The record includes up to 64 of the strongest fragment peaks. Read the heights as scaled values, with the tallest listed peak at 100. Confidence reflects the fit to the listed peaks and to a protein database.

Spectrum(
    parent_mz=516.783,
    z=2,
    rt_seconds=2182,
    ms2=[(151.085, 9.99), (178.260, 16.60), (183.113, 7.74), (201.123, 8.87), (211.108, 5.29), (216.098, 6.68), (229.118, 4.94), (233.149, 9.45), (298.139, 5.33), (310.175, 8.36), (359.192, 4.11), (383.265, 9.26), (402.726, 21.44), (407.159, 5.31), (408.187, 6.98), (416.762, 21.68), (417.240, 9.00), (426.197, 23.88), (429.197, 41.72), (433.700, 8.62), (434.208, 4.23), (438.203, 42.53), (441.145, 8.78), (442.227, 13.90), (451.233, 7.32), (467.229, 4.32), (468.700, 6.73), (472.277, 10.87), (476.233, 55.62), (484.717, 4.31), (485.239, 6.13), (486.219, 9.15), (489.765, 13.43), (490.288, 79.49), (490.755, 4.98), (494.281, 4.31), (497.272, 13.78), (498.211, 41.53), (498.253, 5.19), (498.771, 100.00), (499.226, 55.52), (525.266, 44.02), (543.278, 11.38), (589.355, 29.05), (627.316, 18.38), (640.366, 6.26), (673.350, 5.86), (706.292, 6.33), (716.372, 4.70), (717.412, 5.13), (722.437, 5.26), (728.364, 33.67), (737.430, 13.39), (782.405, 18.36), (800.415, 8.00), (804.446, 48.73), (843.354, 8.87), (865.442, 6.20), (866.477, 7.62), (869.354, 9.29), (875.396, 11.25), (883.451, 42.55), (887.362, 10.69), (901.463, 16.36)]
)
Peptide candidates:
#1 EVSQVKETL: confident, 99%
Modified residues: none
Calculated monoisotopic mass: 1031.5499 Da
Intensity explained: 38%
Bond coverage: 6 of 8
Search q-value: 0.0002
Peak assignments:
ion	m/z
a2	201.123
b2-H2O	211.108
b2	229.118
y2	233.149
b3-H2O	298.139
int. KET	359.192
y7²⁺	402.726
b4-H2O	426.197
b8-H2O²⁺	442.227
b8²⁺	451.233
y4-H2O	472.277
y4	490.288
b5-H2O	525.266
b5	543.278
y5	589.355
y6	717.412
b7-H2O	782.405
b7	800.415
y7	804.446
b8-H2O	883.451
b8	901.463

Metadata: The sample is from Homo sapiens. Digestion: none; peptides measured without protease treatment. Fragmentation by CID; spectra measured on Orbitrap Fusion Lumos.